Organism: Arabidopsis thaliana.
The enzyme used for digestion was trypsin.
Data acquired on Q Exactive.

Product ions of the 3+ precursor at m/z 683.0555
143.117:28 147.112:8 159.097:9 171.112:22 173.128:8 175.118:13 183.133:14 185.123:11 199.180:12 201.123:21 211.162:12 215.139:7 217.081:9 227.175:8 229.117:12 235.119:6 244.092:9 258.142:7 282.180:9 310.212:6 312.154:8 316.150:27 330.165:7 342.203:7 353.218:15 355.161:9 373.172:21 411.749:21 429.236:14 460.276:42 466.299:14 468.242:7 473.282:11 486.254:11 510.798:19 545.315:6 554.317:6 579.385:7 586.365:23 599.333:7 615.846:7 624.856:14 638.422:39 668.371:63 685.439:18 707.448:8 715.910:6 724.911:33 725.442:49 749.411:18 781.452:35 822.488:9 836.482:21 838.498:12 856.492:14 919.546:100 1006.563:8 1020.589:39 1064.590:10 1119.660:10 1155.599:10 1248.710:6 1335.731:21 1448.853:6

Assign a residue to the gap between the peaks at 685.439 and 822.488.
A gap of 137.049 fits histidine (H), residue mass 137.059.

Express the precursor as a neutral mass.
2046.145 Da, found by subtracting 1.00728 from the m/z and multiplying the difference by 3.

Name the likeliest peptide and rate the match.
GLSDLLLSEVTPHVLAQVR (confidence 99%)

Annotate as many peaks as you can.
143.117 (a2); 171.112 (b2); 173.128 (int LS-28); 175.118 (y1); 199.180 (int LL-28); 201.123 (int LS); 217.081 (int SE); 227.175 (int LL); 229.117 (int DL); 235.119 (int PH); 258.142 (b3); 312.154 (int LSE-18); 316.150 (int LSD); 330.165 (int LSE); 342.203 (int DLL); 355.161 (b4-18); 373.172 (b4); 411.749 (y7^2); 429.236 (int LSDL); 460.276 (y8^2); 468.242 (b5-18); 473.282 (y4); 486.254 (b5); 510.798 (y9^2); 586.365 (y5); 599.333 (b6); 615.846 (y11-18^2); 624.856 (y11^2); 668.371 (y12^2); 685.439 (y6); 715.910 (y13-18^2); 724.911 (y13^2); 781.452 (y14^2); 822.488 (y7); 919.546 (y8); 1020.589 (y9); 1119.660 (y10); 1248.710 (y11); 1335.731 (y12)

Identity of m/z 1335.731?
What appears at m/z 1335.731 is y12, namely the last 12 residues (SEVTPHVLAQVR), charge 1+.

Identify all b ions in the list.
b2, b3, b4, b5 and b6.

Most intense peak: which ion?
m/z 919.546 is identified as y8, representing the last 8 residues (PHVLAQVR), charge 1+.

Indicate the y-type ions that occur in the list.
y1, y4, y5, y6, y7, y8, y9, y10, y11, y12, y13 and y14.